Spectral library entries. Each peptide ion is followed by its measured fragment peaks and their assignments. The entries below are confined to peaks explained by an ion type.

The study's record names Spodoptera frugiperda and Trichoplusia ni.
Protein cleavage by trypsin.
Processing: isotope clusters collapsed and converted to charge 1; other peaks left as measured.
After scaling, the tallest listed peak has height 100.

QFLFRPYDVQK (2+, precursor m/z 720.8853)
```text
mass=120.081, height=31 "imm. F"
mass=129.102, height=66 "y1-H2O"
mass=130.087, height=41 "y1-NH3"
mass=136.076, height=15 "imm. Y"
mass=147.113, height=48 "y1"
mass=228.134, height=18 "int(VQ)"
mass=248.139, height=32 "a2"
mass=257.161, height=24 "y2-H2O"
mass=258.146, height=44 "y2-NH3"
mass=275.171, height=13 "y2"
mass=276.134, height=18 "b2"
mass=372.191, height=8 "b3-NH3"
mass=374.240, height=14 "y3"
mass=376.150, height=13 "int(PYD)"
mass=389.218, height=10 "b3"
mass=532.251, height=7 "int(RPYD)"
mass=675.363, height=13 "b5-NH3"
mass=692.391, height=7 "b5"
mass=749.383, height=10 "y6"
mass=1049.520, height=47 "b8-H2O"
mass=1050.507, height=62 "b8-NH3"
mass=1067.531, height=100 "b8"
mass=1149.579, height=17 "b9-NH3"
mass=1165.636, height=15 "y9"
mass=1166.611, height=32 "b9"
mass=1266.667, height=11 "a10"
mass=1294.662, height=18 "b10"
mass=1312.703, height=10 "y10"
```
Conf.: confident, 99%

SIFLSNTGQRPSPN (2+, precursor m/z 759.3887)
```text
mass=120.081, height=100 "imm. F"
mass=173.129, height=83 "a2"
mass=201.123, height=87 "b2"
mass=202.082, height=4 "int(SN)"
mass=213.087, height=6 "y2-NH3"
mass=230.114, height=56 "y2"
mass=233.165, height=39 "int(IF-CO)"
mass=261.160, height=23 "int(IF)"
mass=300.120, height=4 "y3-NH3"
mass=303.130, height=4 "int(SNT)"
mass=317.145, height=4 "y3"
mass=330.182, height=8 "b3-H2O"
mass=348.192, height=67 "b3"
mass=414.200, height=12 "y4"
mass=553.273, height=5 "y5-NH3"
mass=570.300, height=14 "y5"
mass=698.358, height=7 "y6"
mass=738.353, height=9 "y7-NH3"
mass=755.380, height=40 "y7"
mass=839.401, height=7 "y8-NH3"
mass=856.426, height=26 "y8"
mass=953.443, height=18 "y9-NH3"
mass=970.470, height=33 "y9"
mass=1039.491, height=6 "y10-H2O"
mass=1040.477, height=43 "y10-NH3"
mass=1057.502, height=89 "y10"
mass=1104.581, height=7 "b10"
mass=1153.563, height=14 "y11-NH3"
mass=1170.587, height=27 "y11"
mass=1260.669, height=6 "a12"
mass=1288.672, height=6 "b12"
mass=1300.630, height=10 "y12-NH3"
mass=1317.654, height=17 "y12"
```
Conf.: confident, 99%

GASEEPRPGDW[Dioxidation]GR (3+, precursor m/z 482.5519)
```text
mass=112.087, height=3 "imm. R-NH3"
mass=129.066, height=17 "b2"
mass=158.092, height=5 "y1-NH3"
mass=159.077, height=3 "int(AS)"
mass=175.119, height=16 "y1"
mass=189.087, height=12 "int(SE-CO)"
mass=198.087, height=3 "b3-H2O"
mass=199.072, height=6 "int(SE-H2O)"
mass=216.098, height=4 "b3"
mass=217.081, height=11 "int(SE)"
mass=232.140, height=8 "y2"
mass=254.162, height=9 "int(PR)"
mass=433.182, height=7 "y3-NH3"
mass=450.209, height=14 "y3"
mass=523.262, height=6 "int(PRPGD)"
mass=719.310, height=24 "y6"
mass=955.439, height=11 "y8-NH3"
mass=972.465, height=100 "y8"
mass=1083.496, height=12 "y9-H2O"
mass=1101.507, height=14 "y9"
mass=1212.537, height=7 "y10-H2O"
mass=1230.549, height=12 "y10"
mass=1299.568, height=4 "y11-H2O"
mass=1317.581, height=37 "y11"
```
Conf.: probable, 90%